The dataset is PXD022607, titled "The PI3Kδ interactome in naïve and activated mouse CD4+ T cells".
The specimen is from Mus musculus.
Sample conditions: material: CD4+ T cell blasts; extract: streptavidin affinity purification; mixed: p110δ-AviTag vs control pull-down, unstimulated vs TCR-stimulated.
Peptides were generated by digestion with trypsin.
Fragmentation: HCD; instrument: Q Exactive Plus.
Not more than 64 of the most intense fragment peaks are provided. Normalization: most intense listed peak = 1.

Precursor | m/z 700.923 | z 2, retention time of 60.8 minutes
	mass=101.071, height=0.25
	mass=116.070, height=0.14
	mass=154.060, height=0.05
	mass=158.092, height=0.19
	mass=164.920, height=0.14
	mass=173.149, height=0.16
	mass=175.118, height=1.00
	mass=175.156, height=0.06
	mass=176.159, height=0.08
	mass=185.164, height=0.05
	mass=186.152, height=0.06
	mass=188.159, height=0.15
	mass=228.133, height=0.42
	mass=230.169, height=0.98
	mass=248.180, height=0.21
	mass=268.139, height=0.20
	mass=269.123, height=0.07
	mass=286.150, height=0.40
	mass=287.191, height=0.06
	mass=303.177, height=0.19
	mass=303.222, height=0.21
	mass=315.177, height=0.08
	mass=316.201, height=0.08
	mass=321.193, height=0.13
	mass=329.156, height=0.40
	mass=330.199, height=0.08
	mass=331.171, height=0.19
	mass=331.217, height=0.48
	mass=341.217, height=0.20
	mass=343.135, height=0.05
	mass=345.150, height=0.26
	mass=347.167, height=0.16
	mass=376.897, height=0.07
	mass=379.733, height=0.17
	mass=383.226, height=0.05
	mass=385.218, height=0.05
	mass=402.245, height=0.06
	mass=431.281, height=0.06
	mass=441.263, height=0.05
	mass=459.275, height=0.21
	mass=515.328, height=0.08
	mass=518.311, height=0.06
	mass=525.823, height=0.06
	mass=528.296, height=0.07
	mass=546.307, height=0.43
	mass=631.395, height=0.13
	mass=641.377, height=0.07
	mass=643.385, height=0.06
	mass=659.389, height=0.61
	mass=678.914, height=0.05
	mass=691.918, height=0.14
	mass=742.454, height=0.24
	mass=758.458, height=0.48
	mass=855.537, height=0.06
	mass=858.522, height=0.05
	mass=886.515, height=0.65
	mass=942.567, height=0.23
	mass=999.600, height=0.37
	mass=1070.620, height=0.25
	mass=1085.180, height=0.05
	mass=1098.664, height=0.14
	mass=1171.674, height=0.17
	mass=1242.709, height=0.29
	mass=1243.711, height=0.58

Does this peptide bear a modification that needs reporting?
Yes, the following: a TMT 6/10/11-plex tag on the N-terminus.

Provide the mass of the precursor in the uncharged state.
That works out to 1399.831 Da: (m/z − 1.00728) × 2.

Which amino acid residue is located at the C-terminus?
Arginine, i.e. R.

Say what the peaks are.
175.118 [y1 +R], 303.177 [y2 +Q], 402.245 [y3 +V], 515.328 [y4 +L], 643.385 [y5 +Q], 742.454 [y6 +V], 855.537 [y7 +I], 942.567 [y8 +S], 1070.620 [y9 +Q], 331.217 [b1 +[TMT6plex]-T], 459.275 [b2 +Q], 546.307 [b3 +S], 659.389 [b4 +I], 758.458 [b5 +V], 886.515 [b6 +Q], 999.600 [b7 +L], 1098.664 [b8 +V], 158.092 [y1-NH3], 286.150 [y2-NH3], 385.218 [y3-NH3], 441.263 [b2-H2O], 528.296 [b3-H2O], 641.377 [b4-H2O], 303.222 [a1], 431.281 [a2], 518.311 [a3], 631.395 [a4], 858.522 [a6], 691.918 [parent-H2O++], 228.133 [VQ internal], 341.217 [IVQ internal], 101.071 [imm(Q)], 230.169 [cleaved tag]

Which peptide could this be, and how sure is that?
{"[TMT6plex]-TQSIVQLVQR": "99%"}

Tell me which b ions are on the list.
b1, b2, b3, b4, b5, b6, b7 and b8.